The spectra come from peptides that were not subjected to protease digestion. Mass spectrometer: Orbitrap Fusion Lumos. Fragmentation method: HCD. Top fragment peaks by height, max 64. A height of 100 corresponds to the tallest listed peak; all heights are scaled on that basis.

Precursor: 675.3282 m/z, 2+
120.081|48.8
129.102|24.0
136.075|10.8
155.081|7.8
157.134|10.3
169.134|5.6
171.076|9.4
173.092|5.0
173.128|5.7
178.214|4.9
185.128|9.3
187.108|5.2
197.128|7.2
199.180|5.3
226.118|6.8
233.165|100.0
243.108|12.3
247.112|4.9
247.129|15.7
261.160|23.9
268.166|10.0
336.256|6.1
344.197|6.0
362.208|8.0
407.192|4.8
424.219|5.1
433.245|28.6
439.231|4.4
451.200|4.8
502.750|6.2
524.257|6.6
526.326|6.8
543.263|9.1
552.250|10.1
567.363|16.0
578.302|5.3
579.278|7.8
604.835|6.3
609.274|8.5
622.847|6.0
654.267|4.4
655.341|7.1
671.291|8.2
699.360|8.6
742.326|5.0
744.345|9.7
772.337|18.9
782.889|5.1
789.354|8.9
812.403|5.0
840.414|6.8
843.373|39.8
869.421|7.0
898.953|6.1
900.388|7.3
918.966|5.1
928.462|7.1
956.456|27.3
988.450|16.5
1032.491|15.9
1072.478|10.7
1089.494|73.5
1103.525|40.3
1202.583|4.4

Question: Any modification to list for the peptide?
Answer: The answer is no.

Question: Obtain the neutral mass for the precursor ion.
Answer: Result 1348.642 Da; calc: (m/z − 1.00728) × 2.

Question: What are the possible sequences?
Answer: FITAQNHGYALD [99%]

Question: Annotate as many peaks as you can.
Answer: y2 +LD 247.13 | y7 789.35 | y9 +AQ 988.45 | y10 +T 1089.49 | y11 +I 1202.58 | b2 +FI 261.16 | b3 +T 362.21 | b4 +A 433.25 | b7 +QNH 812.40 | b8 +G 869.42 | b9 +Y 1032.49 | b10 +A 1103.53 | y8-NH3 900.39 | y10-NH3 1072.48 | b3-H2O 344.20 | b10-H2O^2 543.26 | a2 233.17 | internal-TA-H2O 155.08 | internal-AL-CO 157.13 | internal-TA 173.09 | internal-AL 185.13 | internal-QN 243.11 | imm. F 120.08 | imm. Y 136.08

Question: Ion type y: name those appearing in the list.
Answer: y2, y7, y9, y10 and y11.

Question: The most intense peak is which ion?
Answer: The ion at m/z 233.165 is a2, corresponding to the first 2 residues (FI), charge 1+, minus CO.

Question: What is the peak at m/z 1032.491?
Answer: The ion at m/z 1032.491 is b9, corresponding to the first 9 residues (FITAQNHGY), charge 1+.